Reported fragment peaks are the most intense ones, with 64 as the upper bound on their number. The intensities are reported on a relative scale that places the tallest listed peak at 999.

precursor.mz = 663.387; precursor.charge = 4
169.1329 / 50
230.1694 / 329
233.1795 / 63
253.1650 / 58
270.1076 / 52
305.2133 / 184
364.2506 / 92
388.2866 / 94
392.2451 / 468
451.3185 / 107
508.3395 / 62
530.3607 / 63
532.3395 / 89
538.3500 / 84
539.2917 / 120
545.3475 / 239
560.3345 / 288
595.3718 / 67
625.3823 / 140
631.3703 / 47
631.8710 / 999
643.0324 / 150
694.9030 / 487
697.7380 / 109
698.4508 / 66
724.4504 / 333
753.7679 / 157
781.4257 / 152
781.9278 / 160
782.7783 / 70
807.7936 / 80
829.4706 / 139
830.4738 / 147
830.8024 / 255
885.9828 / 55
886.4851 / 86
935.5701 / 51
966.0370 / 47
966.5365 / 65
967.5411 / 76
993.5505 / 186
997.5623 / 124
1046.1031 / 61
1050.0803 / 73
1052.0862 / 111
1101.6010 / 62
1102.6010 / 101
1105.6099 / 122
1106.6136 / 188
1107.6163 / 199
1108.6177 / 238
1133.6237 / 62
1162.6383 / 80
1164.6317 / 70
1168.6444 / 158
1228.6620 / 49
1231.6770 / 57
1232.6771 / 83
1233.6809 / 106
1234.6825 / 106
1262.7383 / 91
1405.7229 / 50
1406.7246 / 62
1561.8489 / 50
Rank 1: [TMTpro]-SPAPK[TMTpro]PSDLRPGDVSSK[TMTpro]
How sure: confident, 99%
Next best: none found
Calculated mass: 2649.5272 Da | Intensity explained: 57% | Taxon: Homo sapiens
Peak identities: internal PGD 270.1076, cleaved tag 305.2133, a1 364.2506, b1 392.2451, y1 451.3185, internal PK[TMTpro] 530.3607, a3 532.3395, y2 538.3500, b5(2+) 545.3475, b3 560.3345, y3 625.3823, y9(2+) 631.8710, b13(3+) 643.0324, b8(2+) 694.9030, y14(3+) 697.7380, internal PAPK[TMTpro] 698.4508, y4 724.4504, y16(3+) 753.7679, y12(2+) 781.4257, y12(2+)+i 781.9278, internal PK[TMTpro]PSD 829.4706, internal PK[TMTpro]PSD+i 830.4738, y7 993.5505, y14(2+) 1046.1031, y9 1262.7383, y12 1561.8489

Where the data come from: Taxonomy: Homo sapiens. The proteins had been digested by trypsin. Peptides were fragmented with HCD and the spectra were recorded on Orbitrap Exploris 480.